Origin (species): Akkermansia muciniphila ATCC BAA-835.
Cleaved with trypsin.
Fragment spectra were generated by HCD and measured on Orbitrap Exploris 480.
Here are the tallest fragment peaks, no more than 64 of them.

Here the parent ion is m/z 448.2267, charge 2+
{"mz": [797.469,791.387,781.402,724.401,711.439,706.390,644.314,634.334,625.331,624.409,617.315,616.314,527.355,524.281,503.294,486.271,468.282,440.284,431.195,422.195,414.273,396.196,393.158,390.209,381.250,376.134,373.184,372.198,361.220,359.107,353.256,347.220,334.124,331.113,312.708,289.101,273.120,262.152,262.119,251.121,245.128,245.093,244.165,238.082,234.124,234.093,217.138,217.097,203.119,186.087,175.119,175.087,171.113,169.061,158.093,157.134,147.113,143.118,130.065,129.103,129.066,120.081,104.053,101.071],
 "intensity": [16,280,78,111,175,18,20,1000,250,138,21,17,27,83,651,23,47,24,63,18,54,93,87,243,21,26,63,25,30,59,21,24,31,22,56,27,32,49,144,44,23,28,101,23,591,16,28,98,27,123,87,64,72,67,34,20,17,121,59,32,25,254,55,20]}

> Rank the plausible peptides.
NFMIQSR (prob. 99%)

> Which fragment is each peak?
175.119,y1
262.152,y2
390.209,y3
503.294,y4
634.334,y5
781.402,y6
262.119,b2
393.158,b3
158.093,y1-17
372.198,y3-18
373.184,y3-17
486.271,y4-17
245.093,b2-17
376.134,b3-17
234.124,a2
101.071,imm(Q)
104.053,imm(M)
120.081,imm(F)
Probably co-isolated: GQSPLGLPK (2+, m/z 448.76): y1 147.113, b2 186.087, y2 244.165, b3 273.120, y4 414.273, y5 527.355, y6 624.409, y7 711.439